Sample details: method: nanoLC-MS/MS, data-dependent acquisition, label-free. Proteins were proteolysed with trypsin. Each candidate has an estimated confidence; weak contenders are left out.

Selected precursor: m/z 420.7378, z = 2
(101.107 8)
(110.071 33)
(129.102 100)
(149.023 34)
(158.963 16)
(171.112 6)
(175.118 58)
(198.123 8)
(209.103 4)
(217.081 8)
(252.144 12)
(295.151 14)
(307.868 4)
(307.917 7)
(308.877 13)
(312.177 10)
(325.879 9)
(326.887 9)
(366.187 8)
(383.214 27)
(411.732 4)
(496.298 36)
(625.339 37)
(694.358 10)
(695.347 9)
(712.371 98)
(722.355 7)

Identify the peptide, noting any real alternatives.
- KSEIAHR, 0.99

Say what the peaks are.
m/z 712.37: y6+
m/z 175.12: y1+
m/z 625.34: y5+
m/z 496.30: y4+
m/z 110.07: imm. H
m/z 383.21: y3+
m/z 295.15: y2-NH3+
m/z 694.36: y6-H2O+
m/z 312.18: y2+
m/z 695.35: y6-NH3+
m/z 217.08: internal SE
m/z 198.12: b2-H2O+
m/z 366.19: y3-NH3+
m/z 101.11: a1+
m/z 209.10: internal AH
m/z 411.73: precursor-H2O++

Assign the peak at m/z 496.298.
m/z 496.298, ion y4+, the last 4 residues (IAHR), charge 1+.

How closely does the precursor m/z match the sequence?
Error -0.4 ppm vs. calculated m/z 420.7380.